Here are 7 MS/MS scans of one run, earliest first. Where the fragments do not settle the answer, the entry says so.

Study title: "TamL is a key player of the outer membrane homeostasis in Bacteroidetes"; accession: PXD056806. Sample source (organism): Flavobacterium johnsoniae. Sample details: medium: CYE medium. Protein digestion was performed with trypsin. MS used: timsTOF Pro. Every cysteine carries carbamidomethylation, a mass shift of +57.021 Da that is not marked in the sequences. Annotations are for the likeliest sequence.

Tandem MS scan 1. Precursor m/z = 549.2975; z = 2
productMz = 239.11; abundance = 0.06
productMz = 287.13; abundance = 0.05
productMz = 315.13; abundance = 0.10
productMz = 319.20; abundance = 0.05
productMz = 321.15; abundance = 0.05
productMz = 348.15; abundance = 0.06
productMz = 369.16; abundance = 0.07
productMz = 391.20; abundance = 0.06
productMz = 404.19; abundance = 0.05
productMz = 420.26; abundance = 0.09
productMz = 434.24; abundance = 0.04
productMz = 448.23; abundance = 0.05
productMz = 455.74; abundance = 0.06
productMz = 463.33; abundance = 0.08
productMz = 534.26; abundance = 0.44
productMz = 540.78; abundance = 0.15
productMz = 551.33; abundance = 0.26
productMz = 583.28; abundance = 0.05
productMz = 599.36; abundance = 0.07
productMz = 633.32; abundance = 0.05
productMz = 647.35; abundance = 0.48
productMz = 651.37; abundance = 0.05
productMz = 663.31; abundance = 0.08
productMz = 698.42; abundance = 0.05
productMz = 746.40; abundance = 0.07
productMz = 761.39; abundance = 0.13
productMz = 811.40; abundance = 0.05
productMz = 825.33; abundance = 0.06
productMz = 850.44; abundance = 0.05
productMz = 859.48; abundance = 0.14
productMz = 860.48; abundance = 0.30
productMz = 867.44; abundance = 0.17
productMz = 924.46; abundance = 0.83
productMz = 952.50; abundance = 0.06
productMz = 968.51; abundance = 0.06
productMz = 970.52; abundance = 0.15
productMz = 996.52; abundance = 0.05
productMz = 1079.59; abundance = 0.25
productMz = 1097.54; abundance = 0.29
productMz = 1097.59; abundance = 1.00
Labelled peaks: 319.20 [y3+ +ATK], 633.32 [y6+ +NAE], 746.40 [y7+ +I], 859.48 [y8+ +L], 239.11 [b2+ +HT], 850.44 [b8+], 761.39 [b7-H2O+], 540.78 [p-NH3++], 1097.59 [p+]
Best candidate: HTLINAEATK (confidence 90%)
Probable co-eluting peptide: TAGGYISNASR/2 at m/z 548.77, with 534.26 [y5+], 647.35 [y6+], 867.44 [y8+], 924.46 [y9+]

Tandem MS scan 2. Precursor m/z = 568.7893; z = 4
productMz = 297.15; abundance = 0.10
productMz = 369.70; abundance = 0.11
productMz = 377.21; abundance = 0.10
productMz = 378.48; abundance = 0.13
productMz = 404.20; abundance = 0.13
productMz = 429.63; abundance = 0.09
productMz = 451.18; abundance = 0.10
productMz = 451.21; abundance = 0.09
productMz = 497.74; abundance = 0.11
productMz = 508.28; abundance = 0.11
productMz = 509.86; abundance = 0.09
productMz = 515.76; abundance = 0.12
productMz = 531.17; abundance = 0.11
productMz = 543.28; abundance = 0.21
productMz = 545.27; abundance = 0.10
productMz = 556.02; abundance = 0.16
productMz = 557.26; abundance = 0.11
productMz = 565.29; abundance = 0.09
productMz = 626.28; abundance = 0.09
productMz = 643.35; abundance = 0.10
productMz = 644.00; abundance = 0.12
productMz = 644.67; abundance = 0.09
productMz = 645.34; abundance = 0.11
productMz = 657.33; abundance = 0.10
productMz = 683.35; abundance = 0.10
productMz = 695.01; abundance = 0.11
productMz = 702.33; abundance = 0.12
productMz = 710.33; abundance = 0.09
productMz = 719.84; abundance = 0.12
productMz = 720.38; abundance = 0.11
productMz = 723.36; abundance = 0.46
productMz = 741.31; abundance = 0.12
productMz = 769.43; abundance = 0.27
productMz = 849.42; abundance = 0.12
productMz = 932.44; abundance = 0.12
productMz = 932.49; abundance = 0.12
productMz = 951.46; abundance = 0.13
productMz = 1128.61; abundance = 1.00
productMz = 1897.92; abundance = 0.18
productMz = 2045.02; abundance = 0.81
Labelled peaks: 769.43 [y6+], 932.49 [y7+ +Y], 1128.61 [y9+ +PV], 644.00 [y16+++], 2045.02 [y17+ +D]
Best candidate: NLDGRVEVTCPVYDHEIKK (confidence 90%)

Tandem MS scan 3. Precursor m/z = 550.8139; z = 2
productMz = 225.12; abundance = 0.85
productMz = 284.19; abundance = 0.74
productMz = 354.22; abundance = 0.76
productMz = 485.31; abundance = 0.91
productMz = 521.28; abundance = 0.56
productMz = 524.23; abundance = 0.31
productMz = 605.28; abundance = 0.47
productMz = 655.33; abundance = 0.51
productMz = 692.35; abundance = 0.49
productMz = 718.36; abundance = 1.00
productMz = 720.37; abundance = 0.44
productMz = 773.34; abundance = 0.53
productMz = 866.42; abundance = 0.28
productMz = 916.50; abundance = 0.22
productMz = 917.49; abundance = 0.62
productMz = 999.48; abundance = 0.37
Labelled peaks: 605.28 [y5+], 718.36 [y6+ +I], 916.50 [y8+ +VV], 284.19 [b3+ +ALV]
Best candidate: ALVVIEEEAK (confidence 90%)

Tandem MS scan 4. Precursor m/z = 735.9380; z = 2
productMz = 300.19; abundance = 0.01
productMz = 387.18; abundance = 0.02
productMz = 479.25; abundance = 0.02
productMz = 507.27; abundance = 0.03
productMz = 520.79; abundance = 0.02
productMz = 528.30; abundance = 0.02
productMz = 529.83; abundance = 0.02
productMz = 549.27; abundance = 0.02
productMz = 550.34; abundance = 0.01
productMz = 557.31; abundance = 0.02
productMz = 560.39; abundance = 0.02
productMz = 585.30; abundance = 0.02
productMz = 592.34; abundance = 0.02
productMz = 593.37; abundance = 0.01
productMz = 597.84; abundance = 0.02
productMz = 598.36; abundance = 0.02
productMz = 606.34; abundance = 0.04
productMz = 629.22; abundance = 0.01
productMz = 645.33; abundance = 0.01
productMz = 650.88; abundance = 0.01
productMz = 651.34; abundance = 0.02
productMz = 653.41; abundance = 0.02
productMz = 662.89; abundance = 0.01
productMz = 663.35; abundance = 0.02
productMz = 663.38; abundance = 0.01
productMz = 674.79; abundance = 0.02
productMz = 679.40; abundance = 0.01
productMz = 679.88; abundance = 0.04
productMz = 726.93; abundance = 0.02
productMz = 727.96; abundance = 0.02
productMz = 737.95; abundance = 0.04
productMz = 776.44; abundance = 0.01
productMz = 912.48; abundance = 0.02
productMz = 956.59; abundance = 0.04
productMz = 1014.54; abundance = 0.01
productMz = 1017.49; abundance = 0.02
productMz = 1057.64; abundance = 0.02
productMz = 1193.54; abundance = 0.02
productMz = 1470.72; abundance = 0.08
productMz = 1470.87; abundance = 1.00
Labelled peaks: 956.59 [y8+], 1057.64 [y9+ +T], 593.37 [y10++ +K], 650.88 [y11++ +D], 912.48 [b8+], 507.27 [b9++ +T], 606.34 [b11++ +VV], 662.89 [b12++ +L], 645.33 [b6-NH3+], 726.93 [p-H2O++], 1470.87 [p+]
Best candidate: IGDKTFIHTVVLK (confidence 99%)

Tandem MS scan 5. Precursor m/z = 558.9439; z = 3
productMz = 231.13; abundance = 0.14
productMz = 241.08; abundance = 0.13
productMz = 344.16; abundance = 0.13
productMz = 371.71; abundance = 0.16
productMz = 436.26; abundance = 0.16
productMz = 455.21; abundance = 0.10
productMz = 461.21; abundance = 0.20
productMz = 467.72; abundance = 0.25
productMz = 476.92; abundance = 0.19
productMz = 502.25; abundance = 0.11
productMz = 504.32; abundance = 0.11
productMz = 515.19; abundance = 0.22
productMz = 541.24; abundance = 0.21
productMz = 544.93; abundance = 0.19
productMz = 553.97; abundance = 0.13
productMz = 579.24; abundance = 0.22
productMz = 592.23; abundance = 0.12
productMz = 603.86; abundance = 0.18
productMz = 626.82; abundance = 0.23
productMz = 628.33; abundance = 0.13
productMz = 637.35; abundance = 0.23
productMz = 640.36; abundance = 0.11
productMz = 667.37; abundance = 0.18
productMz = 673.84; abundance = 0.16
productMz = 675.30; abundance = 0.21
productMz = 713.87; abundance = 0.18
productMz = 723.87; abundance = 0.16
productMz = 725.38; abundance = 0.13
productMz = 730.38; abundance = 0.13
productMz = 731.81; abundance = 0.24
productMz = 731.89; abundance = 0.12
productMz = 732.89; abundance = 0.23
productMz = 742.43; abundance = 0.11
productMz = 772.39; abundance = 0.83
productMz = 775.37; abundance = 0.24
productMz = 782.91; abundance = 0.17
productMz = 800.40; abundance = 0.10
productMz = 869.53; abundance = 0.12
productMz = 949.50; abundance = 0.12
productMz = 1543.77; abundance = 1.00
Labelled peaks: 628.33 [y5+], 723.87 [y12++], 1543.77 [y13+ +P], 772.39 [y13++], 461.21 [internal-PTDF], 675.30 [internal-PTDFVD]
Best candidate: MPTDFVDQLSKHEK (confidence 60%)

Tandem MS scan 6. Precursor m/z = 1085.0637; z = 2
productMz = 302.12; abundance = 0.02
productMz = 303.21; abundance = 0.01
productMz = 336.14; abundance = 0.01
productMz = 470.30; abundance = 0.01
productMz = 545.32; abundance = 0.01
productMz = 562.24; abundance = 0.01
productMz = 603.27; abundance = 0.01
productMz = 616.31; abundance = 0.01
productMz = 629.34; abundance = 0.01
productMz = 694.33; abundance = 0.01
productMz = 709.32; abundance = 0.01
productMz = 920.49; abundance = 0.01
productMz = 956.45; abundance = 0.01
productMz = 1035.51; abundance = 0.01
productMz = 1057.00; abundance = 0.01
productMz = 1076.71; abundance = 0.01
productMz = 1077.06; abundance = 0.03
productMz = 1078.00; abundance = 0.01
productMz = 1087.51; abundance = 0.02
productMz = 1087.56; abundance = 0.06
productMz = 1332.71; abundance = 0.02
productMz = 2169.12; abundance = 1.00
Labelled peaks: 1332.71 [y12+], 920.49 [y16++], 562.24 [b5+], 709.32 [b6+ +F], 2169.12 [p+]
Best candidate: EVTMTFKPAPINNGFTFVR (confidence 60%)

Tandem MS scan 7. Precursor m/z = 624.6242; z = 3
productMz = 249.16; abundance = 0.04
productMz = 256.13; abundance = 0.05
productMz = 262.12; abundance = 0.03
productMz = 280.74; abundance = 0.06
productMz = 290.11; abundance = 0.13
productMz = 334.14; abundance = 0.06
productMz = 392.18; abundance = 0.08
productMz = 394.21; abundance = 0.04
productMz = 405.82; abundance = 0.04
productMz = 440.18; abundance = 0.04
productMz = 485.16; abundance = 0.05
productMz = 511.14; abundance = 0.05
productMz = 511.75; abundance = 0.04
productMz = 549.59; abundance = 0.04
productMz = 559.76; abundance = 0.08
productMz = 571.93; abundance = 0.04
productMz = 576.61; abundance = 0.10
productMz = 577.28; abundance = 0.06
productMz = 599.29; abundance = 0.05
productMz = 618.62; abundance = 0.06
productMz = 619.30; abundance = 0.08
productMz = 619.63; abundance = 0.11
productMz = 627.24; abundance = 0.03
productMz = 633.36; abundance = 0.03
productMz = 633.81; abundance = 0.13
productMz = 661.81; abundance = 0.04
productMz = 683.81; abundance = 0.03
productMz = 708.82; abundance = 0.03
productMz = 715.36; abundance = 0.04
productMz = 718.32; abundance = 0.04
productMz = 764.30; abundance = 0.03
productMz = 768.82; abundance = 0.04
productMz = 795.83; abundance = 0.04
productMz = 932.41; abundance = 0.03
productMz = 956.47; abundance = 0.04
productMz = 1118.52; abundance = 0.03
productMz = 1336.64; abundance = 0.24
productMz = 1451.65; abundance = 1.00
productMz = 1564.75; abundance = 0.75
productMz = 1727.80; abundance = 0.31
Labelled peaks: 1118.52 [y8+], 559.76 [y8++], 1336.64 [y10+ +AF], 1451.65 [y11+ +D], 1564.75 [y12+ +I], 1727.80 [y13+ +Y], 576.61 [y13+++], 290.11 [b3-H2O+], 618.62 [p-H2O+++], 334.14 [internal-DAF], 392.18 [internal-YID], 440.18 [internal-FYE]
Best candidate: GSYIDAFYEHINWEK (confidence 90%)